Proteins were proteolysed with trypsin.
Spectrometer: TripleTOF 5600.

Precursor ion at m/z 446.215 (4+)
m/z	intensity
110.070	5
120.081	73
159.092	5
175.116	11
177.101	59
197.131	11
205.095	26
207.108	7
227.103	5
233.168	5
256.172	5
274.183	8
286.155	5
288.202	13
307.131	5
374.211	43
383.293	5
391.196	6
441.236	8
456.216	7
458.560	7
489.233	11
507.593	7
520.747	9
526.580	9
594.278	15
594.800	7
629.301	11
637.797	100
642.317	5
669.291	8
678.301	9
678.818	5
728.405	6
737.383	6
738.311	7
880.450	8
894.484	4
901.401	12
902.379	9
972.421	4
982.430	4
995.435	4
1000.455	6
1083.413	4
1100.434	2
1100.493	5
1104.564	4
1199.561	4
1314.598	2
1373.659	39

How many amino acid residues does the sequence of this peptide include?
The peptide is 15 residues long.

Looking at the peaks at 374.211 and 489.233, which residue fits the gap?
Observed 115.022, residue mass 115.027, matched to aspartate (D).

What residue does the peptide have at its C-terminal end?
That is arginine (R).

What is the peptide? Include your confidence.
1) GFGFVSFERHEDAQR (secure)

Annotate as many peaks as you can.
- 110.070: immonium H
- 120.081: immonium F
- 175.116: y1
- 177.101: a2
- 205.095: b2
- 286.155: y2-NH3
- 374.211: y3
- 391.196: GFVS internal
- 456.216: y7++
- 458.560: y11+++
- 489.233: y4
- 520.747: y8++
- 526.580: y13+++
- 594.278: y9++
- 637.797: y10++
- 678.818: y11-NH3++
- 738.311: y6-NH3
- 1373.659: y11